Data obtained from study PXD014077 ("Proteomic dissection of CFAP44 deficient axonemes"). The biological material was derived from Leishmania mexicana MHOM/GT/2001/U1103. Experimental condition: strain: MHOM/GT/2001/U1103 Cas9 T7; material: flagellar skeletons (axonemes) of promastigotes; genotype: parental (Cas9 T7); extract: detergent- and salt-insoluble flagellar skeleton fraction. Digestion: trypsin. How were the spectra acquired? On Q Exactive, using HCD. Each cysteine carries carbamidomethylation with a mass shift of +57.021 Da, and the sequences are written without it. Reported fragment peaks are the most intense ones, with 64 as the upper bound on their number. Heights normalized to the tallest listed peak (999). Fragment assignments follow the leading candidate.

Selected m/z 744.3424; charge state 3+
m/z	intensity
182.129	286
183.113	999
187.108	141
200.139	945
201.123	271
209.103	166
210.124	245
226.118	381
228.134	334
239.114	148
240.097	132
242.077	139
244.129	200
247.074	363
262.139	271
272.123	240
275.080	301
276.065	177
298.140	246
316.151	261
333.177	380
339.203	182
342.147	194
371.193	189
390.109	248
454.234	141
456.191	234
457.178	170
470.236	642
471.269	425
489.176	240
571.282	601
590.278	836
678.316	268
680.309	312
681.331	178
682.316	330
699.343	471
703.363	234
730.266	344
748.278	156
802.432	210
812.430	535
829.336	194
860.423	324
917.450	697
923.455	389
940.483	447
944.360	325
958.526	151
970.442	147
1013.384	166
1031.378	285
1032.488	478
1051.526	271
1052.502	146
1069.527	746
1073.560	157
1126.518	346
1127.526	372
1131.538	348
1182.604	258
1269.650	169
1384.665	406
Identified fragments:
183.113: int SI-H2O
200.139: a2
1069.527: y9
470.236: y4
571.282: y5
812.430: y7
699.343: y6
940.483: y8
1384.665: y12
923.455: y8-NH3
333.177: y3
247.074: int MD
730.266: b7-H2O
228.134: b2
682.316: y6-NH3
944.360: b9-H2O
275.080: int CGG
1031.378: b10-H2O
262.139: y2
201.123: int SI
1051.526: y9-H2O
316.151: y3-NH3
1182.604: y10
390.109: int DCGG
210.124: b2-H2O
272.123: int GVD
456.191: b4-H2O
244.129: y2-H2O
829.336: b8-H2O
342.147: b3-NH3
371.193: int IEQ
681.331: y6-H2O
276.065: int DC
457.178: b4-NH3
1269.650: y11
209.103: int HA
748.278: b7
239.114: int TH
1052.502: y9-NH3
Best hit: QVMDCGGVDSIEQLQTHADK
Confidence: very strong
Other contenders: n/a
PTMs: only the fixed ones
Chemical formula: C90H147N27O35S2
Theoretical neutral mass: 2229.9994 Da
Precursor error: +2.7 ppm
Matched intensity: 64%
Backbone bonds with an ion: 13 of 19
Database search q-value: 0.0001
Observed mass: 2230.005 Da
Likely co-fragmented peptide: GVSIVDGPYEPQAR, 2+, precursor 744.38. Ions: y4 471.269, y7 860.423, y8 917.450, y10 1131.538